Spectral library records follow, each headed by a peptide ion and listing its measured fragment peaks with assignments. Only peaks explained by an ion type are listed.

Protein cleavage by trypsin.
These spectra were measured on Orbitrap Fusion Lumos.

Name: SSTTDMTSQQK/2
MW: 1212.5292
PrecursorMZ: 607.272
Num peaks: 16
129.102 55 y1-H2O
130.086 11 y1-NH3
147.076 17 a2
147.112 39 y1
157.060 7 b2-H2O
175.071 15 b2
258.108 20 b3-H2O
258.143 17 y2-NH3
275.171 9 y2
385.217 12 y3-H2O
490.262 23 y4
591.310 28 y5
722.348 50 y6
837.380 100 y7
938.427 47 y8
1039.470 20 y9
Chance of being right: 99%

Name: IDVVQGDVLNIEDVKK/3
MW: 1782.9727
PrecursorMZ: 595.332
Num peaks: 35
171.149 13 internal VV-CO
187.107 13 internal DV-CO
199.144 5 internal VV
201.123 19 a2
211.107 5 b2-H2O
215.102 17 internal DV
228.134 21 internal VQ
229.118 41 b2
272.123 7 internal GDV
275.208 15 y2
301.114 12 internal QGD
314.171 7 internal DVV
328.187 30 b3
358.161 5 internal IED
374.276 16 y3
399.259 10 a4
400.182 13 internal VQGD
427.255 6 b4
489.303 16 y4
600.335 7 y5-H2O
612.333 5 b6
618.346 38 y5
727.362 12 b7
731.429 27 y6
826.436 6 b8
845.471 86 y7
941.529 10 y8-NH3
958.555 64 y8
1057.625 14 y9
1172.649 17 y10
1212.645 6 y11-NH3
1229.674 100 y11
1339.712 50 y12-H2O
1357.729 41 y12
1456.788 19 y13
Chance of being right: 99%

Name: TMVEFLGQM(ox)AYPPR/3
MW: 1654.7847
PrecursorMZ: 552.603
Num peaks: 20
175.119 26 y1
205.100 36 a2
233.095 27 b2
272.171 12 y2
332.163 8 b3
351.211 7 y3-H2O
352.198 11 y3-NH3
369.224 100 y3
376.186 8 internal VEF
461.210 6 b4
532.286 48 y4
603.323 55 y5
608.276 6 b5
686.357 27 y6-CH4SO
721.362 7 b6
750.359 20 y6
871.441 29 y8-CH4SO
878.428 6 y7
935.434 15 y8
984.523 8 y9-CH4SO
Chance of being right: 99%

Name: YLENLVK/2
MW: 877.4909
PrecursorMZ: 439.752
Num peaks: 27
129.102 6 y1-H2O
130.086 5 y1-NH3
136.075 100 Imm-Y
147.112 10 y1
185.165 2 internal LV-CO
200.139 3 internal NL-CO
213.160 1 internal LV
215.139 2 internal LE-CO
226.082 3 internal EN-H2O
228.134 4 internal NL
228.170 1 y2-H2O
243.134 4 internal LE
244.093 16 internal EN
246.181 12 y2
249.159 36 a2
277.154 5 b2
327.203 4 internal NLV
339.166 10 internal LEN-H2O
357.176 39 internal LEN
359.265 6 y3
456.248 4 internal ENLV
470.261 9 internal LENL
473.307 9 y4
520.242 1 b4
584.339 10 y5-H2O
602.350 36 y5
715.432 31 y6
Chance of being right: 98%

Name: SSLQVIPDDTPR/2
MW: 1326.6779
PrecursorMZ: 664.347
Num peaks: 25
175.071 3 b2
175.119 6 y1
201.123 3 internal SL
228.135 5 internal QV
242.150 15 internal LQ
255.145 4 y2-NH3
270.145 11 b3-H2O
272.172 5 y2
288.156 3 b3
341.219 7 internal LQV
350.668 4 y6++
373.219 16 y3
398.205 3 b4-H2O
416.214 14 b4
488.246 22 y4
498.257 4 b5-NH3
511.765 3 y9-H2O++
515.282 8 b5
603.279 5 y5
683.301 6 y6-NH3
700.326 100 y6
813.411 51 y7
912.476 48 y8
1023.509 8 y9-NH3
1040.537 16 y9
Chance of being right: 99%